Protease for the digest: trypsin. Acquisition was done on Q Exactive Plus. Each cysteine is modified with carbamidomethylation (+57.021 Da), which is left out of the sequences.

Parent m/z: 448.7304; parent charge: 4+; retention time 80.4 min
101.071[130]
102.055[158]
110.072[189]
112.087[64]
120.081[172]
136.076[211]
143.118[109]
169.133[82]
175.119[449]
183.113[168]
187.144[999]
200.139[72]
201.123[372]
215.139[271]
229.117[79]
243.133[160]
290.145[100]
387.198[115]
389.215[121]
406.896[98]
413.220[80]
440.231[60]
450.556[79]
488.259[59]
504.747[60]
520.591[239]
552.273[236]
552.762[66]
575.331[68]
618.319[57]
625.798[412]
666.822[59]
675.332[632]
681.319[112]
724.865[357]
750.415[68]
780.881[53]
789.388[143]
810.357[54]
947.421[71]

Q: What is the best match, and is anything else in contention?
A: TLEVVFRHEEYVDR
Confidence: 0.99

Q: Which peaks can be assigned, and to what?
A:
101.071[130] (unassigned)
102.055[158] (imm. E)
110.072[189] (imm. H)
112.087[64] (imm. R-NH3)
120.081[172] (imm. F)
136.076[211] (imm. Y)
143.118[109] (unassigned)
169.133[82] (unassigned)
175.119[449] (y1)
183.113[168] (unassigned)
187.144[999] (a2)
200.139[72] (unassigned)
201.123[372] (int. EV-CO)
215.139[271] (b2)
229.117[79] (int. EV)
243.133[160] (int. LE)
290.145[100] (y2)
387.198[115] (unassigned)
389.215[121] (y3)
406.896[98] (unassigned)
413.220[80] (unassigned)
440.231[60] (unassigned)
450.556[79] (y10³⁺)
488.259[59] (unassigned)
504.747[60] (unassigned)
520.591[239] (unassigned)
552.273[236] (y4)
552.762[66] (unassigned)
575.331[68] (unassigned)
618.319[57] (unassigned)
625.798[412] (y9²⁺)
666.822[59] (y10-NH3²⁺)
675.332[632] (y10²⁺)
681.319[112] (y5)
724.865[357] (y11²⁺)
750.415[68] (unassigned)
780.881[53] (y12-NH3²⁺)
789.388[143] (y12²⁺)
810.357[54] (y6)
947.421[71] (y7)

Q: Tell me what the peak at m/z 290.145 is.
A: At m/z 290.145: y2, corresponding to the last 2 residues (DR), charge 1+.

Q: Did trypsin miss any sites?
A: The peptide has 1, after R7.